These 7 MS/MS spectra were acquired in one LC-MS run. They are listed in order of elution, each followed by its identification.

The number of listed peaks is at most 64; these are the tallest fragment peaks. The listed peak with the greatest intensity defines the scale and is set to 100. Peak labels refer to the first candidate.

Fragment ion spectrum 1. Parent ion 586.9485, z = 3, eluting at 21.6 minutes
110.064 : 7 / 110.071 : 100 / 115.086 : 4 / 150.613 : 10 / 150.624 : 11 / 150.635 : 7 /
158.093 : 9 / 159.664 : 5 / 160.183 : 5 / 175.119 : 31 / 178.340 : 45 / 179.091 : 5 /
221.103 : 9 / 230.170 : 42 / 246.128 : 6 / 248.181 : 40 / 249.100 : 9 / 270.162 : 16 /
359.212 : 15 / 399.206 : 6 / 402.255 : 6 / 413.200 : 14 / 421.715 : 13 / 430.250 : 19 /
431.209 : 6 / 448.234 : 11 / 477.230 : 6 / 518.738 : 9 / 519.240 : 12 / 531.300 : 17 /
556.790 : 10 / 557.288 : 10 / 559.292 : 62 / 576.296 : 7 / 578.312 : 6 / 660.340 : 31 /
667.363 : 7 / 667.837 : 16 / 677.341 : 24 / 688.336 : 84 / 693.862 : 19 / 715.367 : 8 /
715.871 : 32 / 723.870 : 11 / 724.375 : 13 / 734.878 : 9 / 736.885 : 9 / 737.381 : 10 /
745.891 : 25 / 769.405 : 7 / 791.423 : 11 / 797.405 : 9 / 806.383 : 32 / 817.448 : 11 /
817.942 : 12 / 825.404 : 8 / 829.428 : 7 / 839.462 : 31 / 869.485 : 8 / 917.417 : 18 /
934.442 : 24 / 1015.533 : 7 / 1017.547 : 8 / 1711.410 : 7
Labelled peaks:
* 175.119 = y1 +R
* 448.234 = y3 +C(cam)L
* 576.296 = y4 +Q
* 677.341 = y5 +T
* 806.383 = y6 +E
* 934.442 = y7 +Q
* 359.212 = b1 +(tmt)-E
* 430.250 = b2 +A
* 559.292 = b3 +E
* 688.336 = b4 +E
* 413.200 = b5^2 +H
* 477.230 = b6^2 +Q
* 158.093 = y1-NH3
* 431.209 = y3-NH3
* 917.417 = y7-NH3
* 402.255 = a2
* 531.300 = a3
* 660.340 = a4
* 110.071 = imm H
* 230.170 = cleaved tag
Leading candidate: (tmt)-EAEEHQETQC(cam)LR (high)
Modifications: a TMT 6/10/11-plex tag on the N-terminus and carbamidomethylation on C10
Molecular formula: C68[13C]4H116N21[15N]O27S
Theoretical neutral mass: 1757.8206 Da
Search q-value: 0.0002
Residues whose order the peaks leave open: C10-L11

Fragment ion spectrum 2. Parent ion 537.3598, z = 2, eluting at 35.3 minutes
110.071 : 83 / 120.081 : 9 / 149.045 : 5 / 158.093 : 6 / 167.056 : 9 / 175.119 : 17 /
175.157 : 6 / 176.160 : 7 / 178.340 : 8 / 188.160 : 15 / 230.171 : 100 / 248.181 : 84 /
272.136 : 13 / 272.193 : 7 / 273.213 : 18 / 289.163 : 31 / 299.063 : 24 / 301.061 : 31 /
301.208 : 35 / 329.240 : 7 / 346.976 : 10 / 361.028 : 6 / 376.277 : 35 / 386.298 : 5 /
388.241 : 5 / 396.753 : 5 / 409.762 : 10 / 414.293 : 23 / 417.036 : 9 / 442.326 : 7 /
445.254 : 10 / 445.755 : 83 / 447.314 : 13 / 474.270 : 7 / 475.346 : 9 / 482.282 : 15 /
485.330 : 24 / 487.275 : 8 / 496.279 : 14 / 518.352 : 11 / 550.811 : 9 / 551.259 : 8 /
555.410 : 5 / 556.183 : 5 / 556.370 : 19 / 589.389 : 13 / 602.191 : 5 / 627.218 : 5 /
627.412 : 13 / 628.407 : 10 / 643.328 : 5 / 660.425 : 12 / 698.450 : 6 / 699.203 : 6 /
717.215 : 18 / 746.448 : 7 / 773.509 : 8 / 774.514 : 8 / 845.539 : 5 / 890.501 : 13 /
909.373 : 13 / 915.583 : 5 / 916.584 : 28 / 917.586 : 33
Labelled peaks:
* 376.277 = y1 +K(tmt)
* 447.314 = y2 +A
* 518.352 = y3 +A
* 589.389 = y4 +A
* 660.425 = y5 +A
* 773.509 = y6 +L
* 301.208 = b1 +(tmt)-A
* 414.293 = b2 +L
* 485.330 = b3 +A
* 556.370 = b4 +A
* 627.412 = b5 +A
* 698.450 = b6 +A
* 273.213 = a1
* 386.298 = a2
* 230.171 = cleaved tag
Leading candidate: (tmt)-ALAAAAK(tmt) (high)
Modifications: a TMT 6/10/11-plex tag on the N-terminus and a TMT 6/10/11-plex tag on K7
Molecular formula: C43[13C]8H90N10[15N]2O12
Theoretical neutral mass: 1072.7010 Da
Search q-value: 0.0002
Residues whose order the peaks leave open: none

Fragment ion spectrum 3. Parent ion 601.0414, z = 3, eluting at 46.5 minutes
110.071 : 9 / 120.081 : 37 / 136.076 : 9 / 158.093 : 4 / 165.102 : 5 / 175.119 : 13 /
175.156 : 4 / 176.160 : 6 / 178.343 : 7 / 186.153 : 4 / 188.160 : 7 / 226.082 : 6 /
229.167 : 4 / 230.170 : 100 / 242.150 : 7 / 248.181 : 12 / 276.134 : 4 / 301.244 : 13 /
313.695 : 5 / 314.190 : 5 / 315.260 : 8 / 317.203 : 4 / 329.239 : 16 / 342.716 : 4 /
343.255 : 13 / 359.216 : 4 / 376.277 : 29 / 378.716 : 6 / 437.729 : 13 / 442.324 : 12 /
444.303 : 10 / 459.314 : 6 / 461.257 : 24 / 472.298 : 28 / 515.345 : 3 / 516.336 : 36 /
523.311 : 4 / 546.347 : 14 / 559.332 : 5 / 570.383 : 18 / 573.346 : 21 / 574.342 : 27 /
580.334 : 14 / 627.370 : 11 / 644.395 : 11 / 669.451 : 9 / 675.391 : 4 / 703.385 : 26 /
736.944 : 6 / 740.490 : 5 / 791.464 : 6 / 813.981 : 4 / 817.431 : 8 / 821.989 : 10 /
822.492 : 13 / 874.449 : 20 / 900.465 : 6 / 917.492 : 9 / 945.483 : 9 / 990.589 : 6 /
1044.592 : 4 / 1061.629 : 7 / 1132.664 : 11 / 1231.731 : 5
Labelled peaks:
* 175.119 = y1 +R
* 990.589 = y7
* 1061.629 = y8 +A
* 1132.664 = y9 +A
* 1231.731 = y10 +V
* 736.944 = y12^2 +IQ
* 329.239 = b1 +(tmt)-V
* 442.324 = b2 +I
* 570.383 = b3 +Q
* 669.451 = b4 +V
* 740.490 = b5 +A
* 158.093 = y1-NH3
* 1044.592 = y8-NH3
* 301.244 = a1
* 230.170 = cleaved tag
Leading candidate: (tmt)-VIQVAAGSSNLK(tmt)R (high)
Modifications: a TMT 6/10/11-plex tag on the N-terminus and a TMT 6/10/11-plex tag on K12
Molecular formula: C73[13C]8H143N21[15N]2O22
Theoretical neutral mass: 1800.0987 Da
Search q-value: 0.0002
Residues whose order the peaks leave open: G7-K12
Likely interfering peptide: (tmt)-SSGIENGAFQGM(ox)K(tmt), charge 3, m/z 600.65; its peaks: y1 376.277, b3 461.257, y2 523.311, b4 574.342, y3 580.334, b5 703.385, b6 817.431, b7 874.449, b8 945.483

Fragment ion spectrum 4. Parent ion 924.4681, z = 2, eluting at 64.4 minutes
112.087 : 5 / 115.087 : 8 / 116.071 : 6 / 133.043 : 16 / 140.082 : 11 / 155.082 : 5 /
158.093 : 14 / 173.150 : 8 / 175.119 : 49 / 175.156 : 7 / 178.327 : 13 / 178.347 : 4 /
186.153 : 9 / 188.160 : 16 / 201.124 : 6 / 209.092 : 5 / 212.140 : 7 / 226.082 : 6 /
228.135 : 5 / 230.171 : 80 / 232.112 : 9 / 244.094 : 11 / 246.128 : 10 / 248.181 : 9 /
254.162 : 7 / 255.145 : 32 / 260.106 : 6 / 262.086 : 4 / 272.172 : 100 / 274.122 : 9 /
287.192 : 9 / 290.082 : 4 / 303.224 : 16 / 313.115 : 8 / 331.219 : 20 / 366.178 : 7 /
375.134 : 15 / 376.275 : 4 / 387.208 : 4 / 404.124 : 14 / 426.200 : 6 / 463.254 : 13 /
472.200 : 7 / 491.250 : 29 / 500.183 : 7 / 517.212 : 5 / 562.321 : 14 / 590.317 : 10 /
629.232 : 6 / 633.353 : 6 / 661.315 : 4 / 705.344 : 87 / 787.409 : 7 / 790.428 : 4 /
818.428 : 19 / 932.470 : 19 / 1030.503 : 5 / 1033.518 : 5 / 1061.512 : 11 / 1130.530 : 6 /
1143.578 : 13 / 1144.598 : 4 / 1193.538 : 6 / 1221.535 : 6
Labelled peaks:
* 175.119 = y1 +R
* 272.172 = y2 +P
* 787.409 = y6
* 1030.503 = y8 +NE
* 1143.578 = y9 +I
* 331.219 = b1 +(tmt)-T
* 491.250 = b2 +C(cam)
* 590.317 = b3 +V
* 705.344 = b4 +D
* 818.428 = b5 +I
* 932.470 = b6 +N
* 1061.512 = b7 +E
* 1221.535 = b8 +C(cam)
* 158.093 = y1-NH3
* 254.162 = y2-H2O
* 255.145 = y2-NH3
* 303.224 = a1
* 463.254 = a2
* 562.321 = a3
* 790.428 = a5
* 1033.518 = a7
* 226.082 = internal-NE-H2O
* 228.135 = internal-IN
* 232.112 = internal-C(cam)V-CO
* 244.094 = internal-NE
* 246.128 = internal-C(cam)L-CO
* 260.106 = internal-C(cam)V
* 262.086 = internal-EC(cam)-CO
* 274.122 = internal-C(cam)L
* 290.082 = internal-EC(cam)
* 375.134 = internal-C(cam)VD
* 387.208 = internal-C(cam)LL
* 404.124 = internal-NEC(cam)
* 472.200 = internal-DINE
* 112.087 = imm R-NH3
* 133.043 = imm C(cam)
* 230.171 = cleaved tag
Leading candidate: (tmt)-TC(cam)VDINEC(cam)LLEPR (high)
Modifications: a TMT 6/10/11-plex tag on the N-terminus, carbamidomethylation on C2 and carbamidomethylation on C8
Molecular formula: C74[13C]4H131N20[15N]O26S2
Theoretical neutral mass: 1846.9120 Da
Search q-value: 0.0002
Residues whose order the peaks leave open: L9-E11

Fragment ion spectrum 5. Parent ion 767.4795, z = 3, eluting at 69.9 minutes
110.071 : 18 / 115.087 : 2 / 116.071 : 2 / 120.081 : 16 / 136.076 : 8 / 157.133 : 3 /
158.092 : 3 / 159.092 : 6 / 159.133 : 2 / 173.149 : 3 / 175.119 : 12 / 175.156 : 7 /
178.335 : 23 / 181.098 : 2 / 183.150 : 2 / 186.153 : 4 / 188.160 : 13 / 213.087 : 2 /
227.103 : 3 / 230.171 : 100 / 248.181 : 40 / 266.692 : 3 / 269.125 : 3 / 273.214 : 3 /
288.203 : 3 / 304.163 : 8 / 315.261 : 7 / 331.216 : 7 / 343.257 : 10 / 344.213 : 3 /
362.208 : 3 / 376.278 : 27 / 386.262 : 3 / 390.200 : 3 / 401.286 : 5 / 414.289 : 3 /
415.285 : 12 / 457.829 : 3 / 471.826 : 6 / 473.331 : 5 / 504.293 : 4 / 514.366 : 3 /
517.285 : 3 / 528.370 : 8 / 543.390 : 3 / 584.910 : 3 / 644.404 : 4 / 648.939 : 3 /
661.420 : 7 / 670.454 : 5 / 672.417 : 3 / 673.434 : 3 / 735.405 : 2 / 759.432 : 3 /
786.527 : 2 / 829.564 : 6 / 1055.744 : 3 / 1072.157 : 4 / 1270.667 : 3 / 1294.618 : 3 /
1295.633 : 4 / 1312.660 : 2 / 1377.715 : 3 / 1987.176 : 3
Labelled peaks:
* 376.278 = y1 +K(tmt)
* 266.692 = y2^2 +R
* 661.420 = y3 +E
* 331.216 = y3^2
* 343.257 = b1 +(tmt)-L
* 829.564 = b3 +K(tmt)E
* 415.285 = b3^2
* 471.826 = b4^2 +I
* 1055.744 = b5 +L
* 528.370 = b5^2
* 584.910 = b6^2 +L
* 648.939 = b7^2 +Q
* 644.404 = y3-NH3
* 759.432 = y4-NH3
* 315.261 = a1
* 230.171 = cleaved tag
Leading candidate: (tmt)-LK(tmt)EILLQVEDERK(tmt) (high)
Modifications: a TMT 6/10/11-plex tag on the N-terminus, a TMT 6/10/11-plex tag on K2 and a TMT 6/10/11-plex tag on K13
Molecular formula: C95[13C]12H185N22[15N]3O29
Theoretical neutral mass: 2299.4084 Da
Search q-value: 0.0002
Residues whose order the peaks leave open: K2-E3, V8-D10

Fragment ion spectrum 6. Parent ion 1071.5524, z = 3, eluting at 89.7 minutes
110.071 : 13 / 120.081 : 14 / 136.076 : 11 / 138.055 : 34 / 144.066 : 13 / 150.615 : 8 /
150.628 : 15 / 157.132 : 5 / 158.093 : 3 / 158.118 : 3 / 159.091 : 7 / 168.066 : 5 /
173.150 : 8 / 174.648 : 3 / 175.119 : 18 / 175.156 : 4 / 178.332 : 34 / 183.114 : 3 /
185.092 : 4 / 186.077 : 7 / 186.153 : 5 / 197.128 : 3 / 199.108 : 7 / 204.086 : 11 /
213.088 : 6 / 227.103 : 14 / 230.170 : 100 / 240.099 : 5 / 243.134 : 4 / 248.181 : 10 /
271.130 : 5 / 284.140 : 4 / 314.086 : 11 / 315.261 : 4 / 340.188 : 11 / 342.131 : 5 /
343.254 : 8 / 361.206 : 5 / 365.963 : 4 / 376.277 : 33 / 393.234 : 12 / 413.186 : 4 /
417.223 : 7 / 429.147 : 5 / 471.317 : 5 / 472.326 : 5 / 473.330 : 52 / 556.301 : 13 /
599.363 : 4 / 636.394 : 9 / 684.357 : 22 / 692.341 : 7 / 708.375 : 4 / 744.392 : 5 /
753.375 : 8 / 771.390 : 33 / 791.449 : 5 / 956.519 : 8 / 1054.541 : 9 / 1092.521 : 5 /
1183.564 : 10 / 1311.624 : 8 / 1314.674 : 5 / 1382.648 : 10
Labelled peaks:
* 376.277 = y1 +K(tmt)
* 473.330 = y2 +P
* 636.394 = y3 +Y
* 393.234 = b1 +(tmt)-Y
* 556.301 = b2 +Y
* 684.357 = b3 +Q
* 771.390 = b4 +S
* 1183.564 = b7 +PWE
* 1311.624 = b8 +Q
* 753.375 = b4-H2O
* 340.188 = internal-PEL
* 342.131 = internal-DPE
* 413.186 = internal-PWE
* 136.076 = imm Y
* 159.091 = imm W
* 230.170 = cleaved tag
Leading candidate: (tmt)-YYQSPWEQAISNDPELLEALYPK(tmt) (fairly high)
Modifications: a TMT 6/10/11-plex tag on the N-terminus and a TMT 6/10/11-plex tag on K23
Molecular formula: C144[13C]8H224N30[15N]2O44
Theoretical neutral mass: 3211.6483 Da
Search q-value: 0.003
Residues whose order the peaks leave open: P5-E7, A9-L20

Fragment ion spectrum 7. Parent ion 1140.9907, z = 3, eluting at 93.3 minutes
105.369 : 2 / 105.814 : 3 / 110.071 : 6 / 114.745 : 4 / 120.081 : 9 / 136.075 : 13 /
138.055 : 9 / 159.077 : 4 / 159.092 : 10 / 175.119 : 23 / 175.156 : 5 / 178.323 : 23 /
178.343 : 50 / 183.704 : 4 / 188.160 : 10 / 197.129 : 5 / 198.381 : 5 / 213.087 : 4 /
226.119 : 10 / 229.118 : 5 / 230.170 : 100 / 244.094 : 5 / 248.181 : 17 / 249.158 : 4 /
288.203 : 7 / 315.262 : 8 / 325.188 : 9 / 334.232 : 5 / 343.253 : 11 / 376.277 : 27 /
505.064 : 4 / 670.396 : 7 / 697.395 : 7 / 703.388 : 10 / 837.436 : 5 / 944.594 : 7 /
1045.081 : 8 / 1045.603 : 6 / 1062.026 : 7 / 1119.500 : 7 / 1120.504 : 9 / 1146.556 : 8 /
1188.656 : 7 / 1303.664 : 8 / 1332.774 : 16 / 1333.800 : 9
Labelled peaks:
* 175.119 = y1 +R
* 288.203 = y2 +L
* 837.436 = y7
* 1332.774 = y12
* 343.253 = b1 +(tmt)-I
* 944.594 = b4 +K(tmt)ED
* 1188.656 = b6 +ED
* 1303.664 = b7 +D
* 1045.081 = b12^2
* 315.262 = a1
* 120.081 = imm F
* 230.170 = cleaved tag
Leading candidate: (tmt)-IK(tmt)EDEDDK(tmt)TVLDLAVVLFETATLR (fairly high)
Modifications: a TMT 6/10/11-plex tag on the N-terminus, a TMT 6/10/11-plex tag on K2 and a TMT 6/10/11-plex tag on K8
Molecular formula: C145[13C]12H261N32[15N]3O48
Theoretical neutral mass: 3419.9372 Da
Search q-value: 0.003
Residues whose order the peaks leave open: K2-D4, E5-D6, K8-D12, L13-L17, F18-T22

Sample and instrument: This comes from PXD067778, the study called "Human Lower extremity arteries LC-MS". This one is from Homo sapiens. Digestion of the proteins employed trypsin. MS/MS on TripleTOF 5600, fragmentation by HCD.